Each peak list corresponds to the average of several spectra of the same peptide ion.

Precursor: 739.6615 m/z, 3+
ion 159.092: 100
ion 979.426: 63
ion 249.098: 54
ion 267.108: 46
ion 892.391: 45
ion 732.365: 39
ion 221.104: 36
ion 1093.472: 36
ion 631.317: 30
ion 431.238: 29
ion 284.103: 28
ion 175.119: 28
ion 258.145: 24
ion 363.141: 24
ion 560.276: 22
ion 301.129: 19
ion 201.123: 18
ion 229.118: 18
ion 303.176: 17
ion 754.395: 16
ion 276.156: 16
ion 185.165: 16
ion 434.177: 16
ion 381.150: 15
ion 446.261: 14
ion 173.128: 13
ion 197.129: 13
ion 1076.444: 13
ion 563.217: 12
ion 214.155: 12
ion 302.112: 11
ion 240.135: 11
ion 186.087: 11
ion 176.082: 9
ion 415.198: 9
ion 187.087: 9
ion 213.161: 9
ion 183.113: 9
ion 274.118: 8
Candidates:
* M[Oxidation]SFNTIIDWNSC[Carbamidomethyl]TAEQQR: weak, 55%
* MSFNTIIDW[Oxidation]NSC[Carbamidomethyl]TAEQQR: weak, 40%
Localization is not certain.
Protein: Histidinol dehydrogenase (hisD, P06988) | Location: 1-18 | Protein's organism: Escherichia coli
Identified fragments (top candidate): y1 175.119, y2 303.176, y3 431.238, y4 560.276, y5 631.317, y6 732.365, y7 892.391, y8 979.426, y9 1093.472, y9-NH3 1076.444, int ID-CO 201.123, int ID 229.118, int DW-CO 274.118, int WN 301.129, int DW 302.112, int IDW 415.198, immonium W 159.092

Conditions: Derived from Escherichia coli. Peptides were fragmented with HCD.